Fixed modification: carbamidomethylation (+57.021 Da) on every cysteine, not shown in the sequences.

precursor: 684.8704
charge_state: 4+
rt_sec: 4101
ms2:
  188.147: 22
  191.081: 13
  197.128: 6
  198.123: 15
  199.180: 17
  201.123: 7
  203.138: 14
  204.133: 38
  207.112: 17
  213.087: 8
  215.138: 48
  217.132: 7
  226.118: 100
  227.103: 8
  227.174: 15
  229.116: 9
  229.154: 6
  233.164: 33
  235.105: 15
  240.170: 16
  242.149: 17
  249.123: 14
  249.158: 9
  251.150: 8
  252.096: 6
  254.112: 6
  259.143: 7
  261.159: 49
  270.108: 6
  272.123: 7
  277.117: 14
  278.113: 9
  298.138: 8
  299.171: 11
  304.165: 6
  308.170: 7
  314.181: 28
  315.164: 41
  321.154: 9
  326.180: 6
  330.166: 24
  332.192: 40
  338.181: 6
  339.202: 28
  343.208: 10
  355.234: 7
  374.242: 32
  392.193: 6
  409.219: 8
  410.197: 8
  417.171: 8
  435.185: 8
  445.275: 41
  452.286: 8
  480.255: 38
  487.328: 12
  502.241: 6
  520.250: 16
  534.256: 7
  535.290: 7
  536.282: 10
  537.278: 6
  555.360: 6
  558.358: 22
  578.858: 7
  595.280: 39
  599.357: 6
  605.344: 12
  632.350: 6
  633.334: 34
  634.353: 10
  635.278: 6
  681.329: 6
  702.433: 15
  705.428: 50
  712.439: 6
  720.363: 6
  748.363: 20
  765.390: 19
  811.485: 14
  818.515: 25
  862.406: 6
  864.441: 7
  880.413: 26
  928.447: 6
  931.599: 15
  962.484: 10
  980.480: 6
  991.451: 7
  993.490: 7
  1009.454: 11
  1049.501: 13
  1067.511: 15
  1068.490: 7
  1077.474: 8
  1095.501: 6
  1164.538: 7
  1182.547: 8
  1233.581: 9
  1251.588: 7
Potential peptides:
  TIDPN(+0.98)GLHLPSYSPSPQLIFIIQGK - 80%
  none of these - 20%
Assigned peaks:
y6: 705.428
b2: 215.138
y4: 445.275
y3-NH3: 315.164
y3: 332.192
y2: 204.133
int(PN(+0.98)GLHL): 633.334
int(LIF): 374.242
y3-H2O: 314.181
int(PQL): 339.202
y7: 818.515
b3: 330.166
y5: 558.358
int(PN(+0.98)GLH): 520.250
y8: 931.599
int(LIFI): 487.328
int(IQG): 299.171
b9: 962.484
int(PQLI): 452.286
int(PSYS): 435.185
y10++: 578.858
int(GLH): 308.170
int(QLI): 355.234
int(SPS): 272.123
int(PQLIF): 599.357
int(SPS-H2O): 254.112
b2-H2O: 197.128
int(PN(+0.98)G): 270.108
int(PQLIFI): 712.439

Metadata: The proteins had been digested by trypsin. Peptide fragmentation: HCD.